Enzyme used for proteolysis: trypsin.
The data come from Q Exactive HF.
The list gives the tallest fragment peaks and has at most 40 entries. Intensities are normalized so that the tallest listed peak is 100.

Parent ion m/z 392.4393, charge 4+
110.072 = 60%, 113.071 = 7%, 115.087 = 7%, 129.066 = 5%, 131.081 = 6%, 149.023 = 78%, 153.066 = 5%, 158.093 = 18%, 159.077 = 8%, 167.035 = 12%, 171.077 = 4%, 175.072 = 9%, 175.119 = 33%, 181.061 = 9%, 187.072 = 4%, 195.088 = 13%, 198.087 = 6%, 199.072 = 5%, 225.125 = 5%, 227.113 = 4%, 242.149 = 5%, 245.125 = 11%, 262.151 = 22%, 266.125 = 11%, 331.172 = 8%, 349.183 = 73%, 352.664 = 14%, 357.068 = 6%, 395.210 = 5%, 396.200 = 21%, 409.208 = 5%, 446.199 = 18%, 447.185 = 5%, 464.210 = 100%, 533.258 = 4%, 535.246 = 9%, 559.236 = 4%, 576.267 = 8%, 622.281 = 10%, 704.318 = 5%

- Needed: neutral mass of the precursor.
  In daltons, 1565.728, from (m/z − 1.00728) × 4.

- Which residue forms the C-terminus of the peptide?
  Arginine, R.

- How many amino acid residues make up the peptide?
  The peptide is 14 residues long.

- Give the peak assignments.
  175.119: y1 | 262.151: y2 | 349.183: y3 | 464.210: y4 | 535.246: y5 | 622.281: y6 | 195.088: b2 | 576.267: b5 | 704.318: b6 | 352.664: b6²⁺ | 409.208: b7²⁺ | 158.093: y1-NH3 | 245.125: y2-NH3 | 331.172: y3-H2O | 446.199: y4-H2O | 447.185: y4-NH3 | 559.236: b5-NH3 | 131.081: int(SA-CO) | 159.077: int(SA) | 175.072: int(SS) | 187.072: int(AD) | 242.149: int(QL) | 266.125: int(HQ) | 110.072: Imm-H

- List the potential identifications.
  - HGSR[Deamidated]HQLQSADSSR (prob. 0.85)

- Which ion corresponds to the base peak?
  m/z 464.210 is labelled y4, which refers to the last 4 residues (DSSR), charge 1+.

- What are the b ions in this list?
  b2, b5, b6 and b7.